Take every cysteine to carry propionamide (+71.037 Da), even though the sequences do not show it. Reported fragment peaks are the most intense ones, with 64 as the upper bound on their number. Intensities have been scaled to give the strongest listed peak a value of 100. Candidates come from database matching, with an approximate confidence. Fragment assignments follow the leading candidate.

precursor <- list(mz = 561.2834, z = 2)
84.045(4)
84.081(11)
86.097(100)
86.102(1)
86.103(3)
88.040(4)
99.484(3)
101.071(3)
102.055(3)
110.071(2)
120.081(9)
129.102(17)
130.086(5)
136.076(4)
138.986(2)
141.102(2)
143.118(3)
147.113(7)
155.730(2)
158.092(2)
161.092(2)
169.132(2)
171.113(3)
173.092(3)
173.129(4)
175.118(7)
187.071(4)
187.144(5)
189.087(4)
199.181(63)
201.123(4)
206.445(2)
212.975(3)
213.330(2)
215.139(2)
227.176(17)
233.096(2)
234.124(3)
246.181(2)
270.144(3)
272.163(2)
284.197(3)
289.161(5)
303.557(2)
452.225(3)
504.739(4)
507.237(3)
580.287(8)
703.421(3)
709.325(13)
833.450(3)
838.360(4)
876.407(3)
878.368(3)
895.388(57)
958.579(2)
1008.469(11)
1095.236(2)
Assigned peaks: 175.118 [y1 +R]; 289.161 [y2 +N]; 452.225 [y3 +Y]; 580.287 [y4 +Q]; 709.325 [y5 +E]; 838.360 [y6 +E]; 895.388 [y7 +G]; 1008.469 [y8 +L]; 504.739 [y8^2+]; 227.176 [b2 +IL]; 284.197 [b3 +G]; 158.092 [y1-NH3]; 878.368 [y7-NH3]; 199.181 [a2]; 143.118 [internal LG-CO]; 171.113 [internal LG]; 187.071 [internal GE]; 84.045 [imm(E-H2O)]; 86.097 [imm(L/I)]; 101.071 [imm(Q)]; 102.055 [imm(E)]; 136.076 [imm(Y)]
Potential peptides: {"ILGEEQYNR": "99%"}
Modifications: none
Theoretical neutral mass: 1120.5513 Da
Share of listed intensity explained: 72%
Backbone bonds with an ion: 8 of 8
Observed mass: 1120.552 Da

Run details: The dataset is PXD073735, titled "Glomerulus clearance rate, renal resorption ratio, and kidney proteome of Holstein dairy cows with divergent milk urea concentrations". The analysed material came from Bos taurus. Protease used: trypsin. What were the spectra measured on? Q Exactive HF.